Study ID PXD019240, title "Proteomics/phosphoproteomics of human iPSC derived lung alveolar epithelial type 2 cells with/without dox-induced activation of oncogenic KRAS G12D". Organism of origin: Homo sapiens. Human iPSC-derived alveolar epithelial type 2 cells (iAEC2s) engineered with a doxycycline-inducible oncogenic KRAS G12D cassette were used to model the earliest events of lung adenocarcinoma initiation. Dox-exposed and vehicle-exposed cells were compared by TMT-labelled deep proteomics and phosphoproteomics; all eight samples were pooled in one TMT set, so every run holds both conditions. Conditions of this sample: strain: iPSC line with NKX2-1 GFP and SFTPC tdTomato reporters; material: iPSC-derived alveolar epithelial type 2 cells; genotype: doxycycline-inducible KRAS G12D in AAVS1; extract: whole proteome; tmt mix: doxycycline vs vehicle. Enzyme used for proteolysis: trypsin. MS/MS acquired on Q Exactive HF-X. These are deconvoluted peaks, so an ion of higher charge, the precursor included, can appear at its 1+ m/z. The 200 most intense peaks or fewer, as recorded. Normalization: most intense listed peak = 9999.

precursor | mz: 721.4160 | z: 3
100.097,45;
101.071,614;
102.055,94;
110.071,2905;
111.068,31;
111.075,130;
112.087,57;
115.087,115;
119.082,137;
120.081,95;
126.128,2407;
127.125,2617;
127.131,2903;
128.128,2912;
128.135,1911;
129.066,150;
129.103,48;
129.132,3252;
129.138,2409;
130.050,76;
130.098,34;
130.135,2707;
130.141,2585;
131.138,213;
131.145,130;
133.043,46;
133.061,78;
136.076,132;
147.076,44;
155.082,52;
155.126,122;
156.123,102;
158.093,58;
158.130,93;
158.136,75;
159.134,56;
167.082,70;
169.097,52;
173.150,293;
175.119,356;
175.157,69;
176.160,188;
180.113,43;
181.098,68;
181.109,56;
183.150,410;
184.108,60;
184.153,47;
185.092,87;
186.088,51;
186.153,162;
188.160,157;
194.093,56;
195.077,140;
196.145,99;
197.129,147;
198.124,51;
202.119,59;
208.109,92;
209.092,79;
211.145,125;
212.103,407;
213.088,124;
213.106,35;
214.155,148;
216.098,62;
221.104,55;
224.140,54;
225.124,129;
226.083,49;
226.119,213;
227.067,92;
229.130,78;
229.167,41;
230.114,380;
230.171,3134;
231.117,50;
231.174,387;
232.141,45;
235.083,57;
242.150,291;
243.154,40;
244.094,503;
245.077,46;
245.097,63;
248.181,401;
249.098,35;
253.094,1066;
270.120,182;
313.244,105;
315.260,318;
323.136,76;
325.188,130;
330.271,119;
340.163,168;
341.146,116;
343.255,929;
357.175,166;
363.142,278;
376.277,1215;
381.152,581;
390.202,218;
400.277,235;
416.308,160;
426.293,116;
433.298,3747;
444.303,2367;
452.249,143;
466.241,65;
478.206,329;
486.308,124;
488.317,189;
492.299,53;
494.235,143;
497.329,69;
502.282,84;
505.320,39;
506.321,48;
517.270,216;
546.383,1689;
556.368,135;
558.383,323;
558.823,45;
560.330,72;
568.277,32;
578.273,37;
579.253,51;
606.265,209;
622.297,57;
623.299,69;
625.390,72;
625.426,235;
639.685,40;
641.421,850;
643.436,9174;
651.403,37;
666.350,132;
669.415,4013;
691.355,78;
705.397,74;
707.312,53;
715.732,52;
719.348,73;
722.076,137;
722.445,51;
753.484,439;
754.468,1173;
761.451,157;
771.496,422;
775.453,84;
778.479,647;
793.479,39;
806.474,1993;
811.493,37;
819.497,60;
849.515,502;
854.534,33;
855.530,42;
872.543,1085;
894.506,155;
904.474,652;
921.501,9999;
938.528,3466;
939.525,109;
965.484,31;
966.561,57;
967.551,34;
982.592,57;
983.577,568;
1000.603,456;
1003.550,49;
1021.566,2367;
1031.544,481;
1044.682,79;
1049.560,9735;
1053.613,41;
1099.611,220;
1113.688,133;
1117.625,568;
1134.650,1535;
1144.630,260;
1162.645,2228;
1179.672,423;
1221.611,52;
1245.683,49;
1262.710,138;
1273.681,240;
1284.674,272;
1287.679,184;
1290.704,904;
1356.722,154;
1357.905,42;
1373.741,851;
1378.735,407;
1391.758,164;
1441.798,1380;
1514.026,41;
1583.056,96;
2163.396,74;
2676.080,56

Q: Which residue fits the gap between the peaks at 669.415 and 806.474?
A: Gap: 137.059 | Match: histidine (H) | Residue mass: 137.059

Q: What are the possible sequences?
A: [+229.1629]-LTPQHDQIQTQPLGK[+229.1629] (99%)

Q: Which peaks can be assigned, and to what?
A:
101.071,Q immonium
110.071,H immonium
111.075,H immonium 13C
126.128,reporter ion
127.125,reporter ion
127.131,reporter ion
128.128,reporter ion
128.135,reporter ion
129.132,reporter ion
129.138,reporter ion
130.135,reporter ion
130.141,reporter ion
131.138,reporter ion
131.145,reporter ion
183.150,int. PL-CO
184.153,int. PL-CO 13C
198.124,int. PQ-CO
202.119,int. QT-CO
211.145,int. PL
212.103,int. QT-H2O
213.106,int. QT-H2O 13C
214.155,int. QI-CO
216.098,int. DQ-CO
226.119,int. PQ
230.114,int. QT
230.171,tag ion
231.117,int. QT 13C
231.174,tag ion 13C
242.150,int. QI
243.154,int. QI 13C
244.094,int. DQ
245.097,int. DQ 13C
253.094,int. HD
315.260,a1
343.255,b1
357.175,int. DQI
376.277,y1
381.152,int. QHD
416.308,a2
426.293,b2-H2O
433.298,y2
444.303,b2
452.249,b6-H2O^2+
478.206,int. PQHD
494.235,int. HDQI
546.383,y3
606.265,int. PQHDQ
625.426,y4-H2O
641.421,a4
643.436,y4
651.403,b4-H2O
669.415,b4
719.348,int. PQHDQI
754.468,y5-NH3
771.496,y5
778.479,a5
806.474,b5
854.534,y6-H2O
872.543,y6
904.474,b6-NH3
921.501,b6
982.592,y7-H2O
983.577,y7-NH3
1000.603,y7
1021.566,a7
1031.544,b7-H2O
1049.560,b7
1113.688,y8
1134.650,a8
1144.630,b8-H2O
1162.645,b8
1262.710,a9
1273.681,b9-NH3
1290.704,b9
1373.741,b10-H2O
1391.758,b10

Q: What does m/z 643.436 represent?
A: The peak at m/z 643.436 is assigned to y4, which represents the last 4 residues (PLGK), charge 1+.

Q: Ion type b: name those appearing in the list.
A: b1, b2, b4, b5, b6, b7, b8, b9 and b10.

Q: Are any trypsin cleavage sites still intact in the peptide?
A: No missed sites.